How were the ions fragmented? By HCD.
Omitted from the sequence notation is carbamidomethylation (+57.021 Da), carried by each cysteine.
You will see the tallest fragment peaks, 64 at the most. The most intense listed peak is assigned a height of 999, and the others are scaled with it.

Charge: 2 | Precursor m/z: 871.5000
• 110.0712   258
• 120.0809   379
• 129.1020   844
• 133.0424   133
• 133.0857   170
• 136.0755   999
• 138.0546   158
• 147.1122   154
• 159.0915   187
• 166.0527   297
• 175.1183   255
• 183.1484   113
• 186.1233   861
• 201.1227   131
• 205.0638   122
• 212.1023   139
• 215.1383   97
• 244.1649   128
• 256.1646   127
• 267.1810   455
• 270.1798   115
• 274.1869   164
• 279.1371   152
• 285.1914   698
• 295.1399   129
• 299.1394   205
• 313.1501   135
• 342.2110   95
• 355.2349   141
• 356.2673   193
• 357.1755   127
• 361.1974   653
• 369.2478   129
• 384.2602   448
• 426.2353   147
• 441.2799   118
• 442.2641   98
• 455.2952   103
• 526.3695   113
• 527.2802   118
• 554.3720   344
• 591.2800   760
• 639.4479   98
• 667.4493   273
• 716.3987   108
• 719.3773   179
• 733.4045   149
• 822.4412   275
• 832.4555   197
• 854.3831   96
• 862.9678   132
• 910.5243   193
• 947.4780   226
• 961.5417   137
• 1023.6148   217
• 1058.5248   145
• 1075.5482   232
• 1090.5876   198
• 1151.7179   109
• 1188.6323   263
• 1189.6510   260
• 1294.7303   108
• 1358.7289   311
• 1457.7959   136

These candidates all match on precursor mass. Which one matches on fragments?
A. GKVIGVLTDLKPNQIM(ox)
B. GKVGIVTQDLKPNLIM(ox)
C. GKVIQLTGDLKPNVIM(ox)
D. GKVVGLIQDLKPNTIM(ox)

Answer: D, GKVVGLIQDLKPNTIM(ox).

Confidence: 99%
Assigned peaks: 186.1233 (b2); 591.2800 (y5); 285.1914 (b3); 267.1810 (b3-H2O); 384.2602 (b4); 554.3720 (b6); 1358.7289 (y12); 166.0527 (y1); 667.4493 (b7); 1188.6323 (y10); 1075.5482 (y9); 947.4780 (y8); 1023.6148 (b10); 832.4555 (y7); 356.2673 (a4); 910.5243 (b9); 719.3773 (y6); 279.1371 (y2); 426.2353 (internal-PNTI); 1058.5248 (y9-NH3); 355.2349 (internal-LIQ); 212.1023 (internal-PN); 1457.7959 (y13); 313.1501 (internal-PNT); 862.9678 (prec-NH3^2+); 369.2478 (internal-VVGL); 295.1399 (internal-PNT-H2O); 357.1755 (internal-IQD); 256.1646 (internal-VVG); 527.2802 (y5-CH4SO); 441.2799 (b5); 270.1798 (internal-VGL); 526.3695 (a6); 1151.7179 (b11); 1294.7303 (y12-CH4SO); 215.1383 (y2-CH4SO)